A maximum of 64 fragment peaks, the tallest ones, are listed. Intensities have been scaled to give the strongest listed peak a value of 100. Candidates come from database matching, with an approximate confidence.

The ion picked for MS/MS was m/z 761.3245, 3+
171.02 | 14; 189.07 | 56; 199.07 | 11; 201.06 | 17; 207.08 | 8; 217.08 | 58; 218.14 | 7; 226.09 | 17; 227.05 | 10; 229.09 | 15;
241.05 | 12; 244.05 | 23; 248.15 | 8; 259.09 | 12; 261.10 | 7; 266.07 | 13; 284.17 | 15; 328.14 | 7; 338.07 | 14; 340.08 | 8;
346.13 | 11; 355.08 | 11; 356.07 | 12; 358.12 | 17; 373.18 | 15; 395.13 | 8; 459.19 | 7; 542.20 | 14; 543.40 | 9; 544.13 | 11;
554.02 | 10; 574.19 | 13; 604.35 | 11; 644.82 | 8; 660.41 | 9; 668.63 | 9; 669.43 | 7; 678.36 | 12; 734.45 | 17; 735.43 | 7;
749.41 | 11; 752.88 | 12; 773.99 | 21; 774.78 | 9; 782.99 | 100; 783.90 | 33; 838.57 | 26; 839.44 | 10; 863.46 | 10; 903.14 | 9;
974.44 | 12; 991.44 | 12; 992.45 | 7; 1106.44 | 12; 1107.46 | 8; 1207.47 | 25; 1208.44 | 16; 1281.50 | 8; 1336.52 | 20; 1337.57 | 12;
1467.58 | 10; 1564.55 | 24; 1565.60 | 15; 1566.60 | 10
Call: SEENEEPMETDQNAK(+8.01)EEEK(+8.01)
Confidence: 0.99
Chemical formula: C77[13C]12H140N20[15N]4O43S
Calculated mass: 2280.9511 Da
Source protein: Heat shock 70 kDa protein 4 (HSPA4, P34932)
Precursor neutral mass: 2280.952 Da
Order not fixed by the main ion series: S1-E2, N4-E6, E18-K19
Matched peaks:
171.02 | 14 <unassigned>; 189.07 | 56 <a2>; 199.07 | 11 <b2-H2O>; 201.06 | 17 <unassigned>; 207.08 | 8 <y3 2+>; 217.08 | 58 <b2>; 218.14 | 7 <unassigned>; 226.09 | 17 <unassigned>; 227.05 | 10 <unassigned>; 229.09 | 15 <unassigned>;
241.05 | 12 <unassigned>; 244.05 | 23 <unassigned>; 248.15 | 8 <unassigned>; 259.09 | 12 <unassigned>; 261.10 | 7 <unassigned>; 266.07 | 13 <y2-H2O>; 284.17 | 15 <y2>; 328.14 | 7 <b3-H2O>; 338.07 | 14 <unassigned>; 340.08 | 8 <unassigned>;
346.13 | 11 <b3>; 355.08 | 11 <unassigned>; 356.07 | 12 <unassigned>; 358.12 | 17 <unassigned>; 373.18 | 15 <unassigned>; 395.13 | 8 <y3-H2O>; 459.19 | 7 <unassigned>; 542.20 | 14 <y4>; 543.40 | 9 <unassigned>; 544.13 | 11 <unassigned>;
554.02 | 10 <y9 2+>; 574.19 | 13 <unassigned>; 604.35 | 11 <y10 2+>; 644.82 | 8 <unassigned>; 660.41 | 9 <unassigned>; 668.63 | 9 <y11 2+>; 669.43 | 7 <unassigned>; 678.36 | 12 <y5>; 734.45 | 17 <y12 2+>; 735.43 | 7 <unassigned>;
749.41 | 11 <y6>; 752.88 | 12 <unassigned>; 773.99 | 21 <y13-H2O 2+>; 774.78 | 9 <unassigned>; 782.99 | 100 <y13 2+>; 783.90 | 33 <unassigned>; 838.57 | 26 <y14-H2O 2+>; 839.44 | 10 <unassigned>; 863.46 | 10 <y7>; 903.14 | 9 <unassigned>;
974.44 | 12 <y8-NH3>; 991.44 | 12 <y8>; 992.45 | 7 <y8 M+1>; 1106.44 | 12 <y9>; 1107.46 | 8 <y9 M+1>; 1207.47 | 25 <y10>; 1208.44 | 16 <y10 M+1>; 1281.50 | 8 <unassigned>; 1336.52 | 20 <y11>; 1337.57 | 12 <y11 M+1>;
1467.58 | 10 <y12>; 1564.55 | 24 <y13>; 1565.60 | 15 <y13 M+1>; 1566.60 | 10 <unassigned>

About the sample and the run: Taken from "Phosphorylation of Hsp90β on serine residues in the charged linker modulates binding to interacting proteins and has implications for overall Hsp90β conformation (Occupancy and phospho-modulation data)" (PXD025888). Organism: Homo sapiens. MS instrument: Orbitrap Fusion. Expect fragment mass errors of up to 0.5 m/z.